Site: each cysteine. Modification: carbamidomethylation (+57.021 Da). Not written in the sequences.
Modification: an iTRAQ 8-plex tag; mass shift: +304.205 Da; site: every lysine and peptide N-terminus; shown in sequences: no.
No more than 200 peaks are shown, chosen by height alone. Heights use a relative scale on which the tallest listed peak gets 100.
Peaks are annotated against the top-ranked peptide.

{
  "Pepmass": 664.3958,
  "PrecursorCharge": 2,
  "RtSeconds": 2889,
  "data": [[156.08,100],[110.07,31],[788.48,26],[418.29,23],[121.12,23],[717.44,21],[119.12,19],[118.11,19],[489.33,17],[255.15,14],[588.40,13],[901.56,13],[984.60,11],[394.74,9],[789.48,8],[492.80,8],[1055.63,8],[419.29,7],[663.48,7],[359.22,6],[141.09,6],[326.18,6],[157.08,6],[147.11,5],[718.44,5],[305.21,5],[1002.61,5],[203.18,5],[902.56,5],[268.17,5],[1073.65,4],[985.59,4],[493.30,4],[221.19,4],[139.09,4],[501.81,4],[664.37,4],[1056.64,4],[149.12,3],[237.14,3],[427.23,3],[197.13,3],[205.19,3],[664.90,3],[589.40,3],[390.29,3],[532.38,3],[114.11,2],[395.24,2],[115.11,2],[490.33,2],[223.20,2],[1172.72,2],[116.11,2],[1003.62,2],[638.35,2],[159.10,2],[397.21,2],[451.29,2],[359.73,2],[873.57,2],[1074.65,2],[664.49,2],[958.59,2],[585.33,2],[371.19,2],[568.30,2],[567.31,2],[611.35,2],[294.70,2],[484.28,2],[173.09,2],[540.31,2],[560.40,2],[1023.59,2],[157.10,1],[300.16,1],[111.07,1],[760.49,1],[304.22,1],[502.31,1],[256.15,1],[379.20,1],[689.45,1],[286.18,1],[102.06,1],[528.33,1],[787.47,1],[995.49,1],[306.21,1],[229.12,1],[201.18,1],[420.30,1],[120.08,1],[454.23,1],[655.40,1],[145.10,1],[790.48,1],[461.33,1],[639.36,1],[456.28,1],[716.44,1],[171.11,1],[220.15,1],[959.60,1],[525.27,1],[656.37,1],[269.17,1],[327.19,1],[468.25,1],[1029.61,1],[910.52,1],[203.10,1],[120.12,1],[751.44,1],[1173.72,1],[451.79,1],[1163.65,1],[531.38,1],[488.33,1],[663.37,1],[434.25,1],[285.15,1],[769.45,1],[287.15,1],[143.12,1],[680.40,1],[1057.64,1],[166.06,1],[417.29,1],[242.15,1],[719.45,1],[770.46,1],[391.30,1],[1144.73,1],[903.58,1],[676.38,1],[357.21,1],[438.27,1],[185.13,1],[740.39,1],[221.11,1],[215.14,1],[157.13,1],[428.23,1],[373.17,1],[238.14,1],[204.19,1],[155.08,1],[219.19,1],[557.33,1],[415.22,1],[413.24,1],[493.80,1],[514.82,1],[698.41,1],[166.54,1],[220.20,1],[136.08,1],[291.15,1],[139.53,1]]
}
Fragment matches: 156.08 (y1+) | 255.15 (y2+) | 326.18 (y3+) | 427.23 (y4+) | 540.31 (y5+) | 611.35 (y6+) | 740.39 (y7+) | 418.29 (b1+) | 489.33 (b2+) | 588.40 (b3+) | 717.44 (b4+) | 788.48 (b5+) | 901.56 (b6+) | 1002.61 (b7+) | 1073.65 (b8+) | 1172.72 (b9+) | 237.14 (y2-H2O+) | 770.46 (b5-H2O+) | 984.60 (b7-H2O+) | 1055.63 (b8-H2O+) | 390.29 (a1+) | 461.33 (a2+) | 560.40 (a3+) | 689.45 (a4+) | 760.49 (a5+) | 873.57 (a6+) | 655.40 (precursor-H2O++) | 143.12 (int. AV-CO) | 155.08 (int. TA-H2O) | 157.13 (int. AL-CO) | 171.11 (int. AV) | 173.09 (int. TA) | 185.13 (int. AL) | 197.13 (int. LT-H2O) | 215.14 (int. LT) | 229.12 (int. VE) | 300.16 (int. AVE) | 357.21 (int. ALTA) | 371.19 (int. AVEA) | 413.24 (int. VEAL) | 102.06 (immonium E) | 110.07 (immonium H) | 114.11 (reporter ion) | 115.11 (reporter ion) | 116.11 (reporter ion) | 118.11 (reporter ion) | 119.12 (reporter ion) | 120.12 (reporter ion) | 121.12 (reporter ion) | 111.07 (immonium H isotope) | 157.08 (y1+ isotope) | 238.14 (y2-H2O+ isotope) | 256.15 (y2+ isotope) | 327.19 (y3+ isotope) | 391.30 (a1+ isotope) | 419.29 (b1+ isotope) | 420.30 (b1+ 2nd isotope) | 428.23 (y4+ isotope) | 490.33 (b2+ isotope) | 589.40 (b3+ isotope) | 718.44 (b4+ isotope) | 719.45 (b4+ 2nd isotope) | 789.48 (b5+ isotope) | 790.48 (b5+ 2nd isotope) | 902.56 (b6+ isotope) | 985.59 (b7-H2O+ isotope) | 1003.62 (b7+ isotope) | 1056.64 (b8-H2O+ isotope) | 1057.64 (b8-H2O+ 2nd isotope) | 1074.65 (b8+ isotope) | 1173.72 (b9+ isotope)
Candidate: LAVEALTAVH, probability 0.99
Error: -3.3 ppm
Backbone bonds with an ion: 9 of 9
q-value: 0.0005
From protein: Carboxypeptidase B (C7M84_014289, A0A423STW6)
Observed mass: 1326.777 Da
Cleavage: one end was not made by the enzyme
Residues the ladder does not order: none

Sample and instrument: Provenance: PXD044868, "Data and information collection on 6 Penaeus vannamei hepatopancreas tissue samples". Taxonomy: Penaeus vannamei. Sample conditions: material: hepatopancreas; treatment: white spot syndrome virus infection; time: 12 h post infection. Proteolysis was carried out with trypsin. Note that the instrument was Q Exactive HF.